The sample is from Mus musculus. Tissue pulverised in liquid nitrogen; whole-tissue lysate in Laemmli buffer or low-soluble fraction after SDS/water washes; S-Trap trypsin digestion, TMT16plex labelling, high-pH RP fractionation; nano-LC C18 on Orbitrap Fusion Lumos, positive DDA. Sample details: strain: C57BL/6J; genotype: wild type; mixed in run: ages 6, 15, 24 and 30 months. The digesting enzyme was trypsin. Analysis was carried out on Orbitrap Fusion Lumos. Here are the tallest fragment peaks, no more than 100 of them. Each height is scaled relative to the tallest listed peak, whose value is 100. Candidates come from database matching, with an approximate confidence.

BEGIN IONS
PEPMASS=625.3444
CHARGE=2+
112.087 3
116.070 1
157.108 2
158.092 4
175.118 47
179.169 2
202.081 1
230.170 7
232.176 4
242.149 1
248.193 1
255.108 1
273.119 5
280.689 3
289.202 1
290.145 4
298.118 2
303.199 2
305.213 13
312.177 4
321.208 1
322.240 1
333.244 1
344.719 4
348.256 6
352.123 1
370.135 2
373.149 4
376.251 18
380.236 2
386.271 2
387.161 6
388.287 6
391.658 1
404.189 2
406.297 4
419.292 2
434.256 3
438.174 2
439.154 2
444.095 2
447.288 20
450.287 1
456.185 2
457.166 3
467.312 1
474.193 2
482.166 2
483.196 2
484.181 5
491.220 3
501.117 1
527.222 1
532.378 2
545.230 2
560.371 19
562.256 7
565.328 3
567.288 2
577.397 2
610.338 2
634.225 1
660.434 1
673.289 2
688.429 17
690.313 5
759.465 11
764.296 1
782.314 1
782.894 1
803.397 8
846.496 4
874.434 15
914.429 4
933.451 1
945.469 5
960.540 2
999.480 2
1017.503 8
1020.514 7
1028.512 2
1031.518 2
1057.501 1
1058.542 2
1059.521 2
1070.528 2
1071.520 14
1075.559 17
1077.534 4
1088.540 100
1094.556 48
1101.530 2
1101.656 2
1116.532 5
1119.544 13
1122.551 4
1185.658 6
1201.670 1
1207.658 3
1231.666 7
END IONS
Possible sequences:
- [TMTpro]-AALEDRDR, fairly confident
Precursor error: -0.4 ppm; Share of listed intensity explained: 33%; Cleavages seen: 5 of 7; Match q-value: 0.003; Observed mass: 1248.674 Da
Labelled peaks: 175.118 y1, 447.288 b2, 560.371 b3, 376.251 b1, 1075.559 b7, 874.434 y7, 305.213 intact tag, 803.397 y6, 348.256 a1, 387.161 DRD internal, 273.119 y2-NH3, 690.313 y5, 158.092 y1-NH3, 290.145 y2, 112.087 imm R-NH3, 960.540 b6, 673.289 y5-NH3, 419.292 a2, 1058.542 b7-NH3, 157.108 y1-H2O, 532.378 a3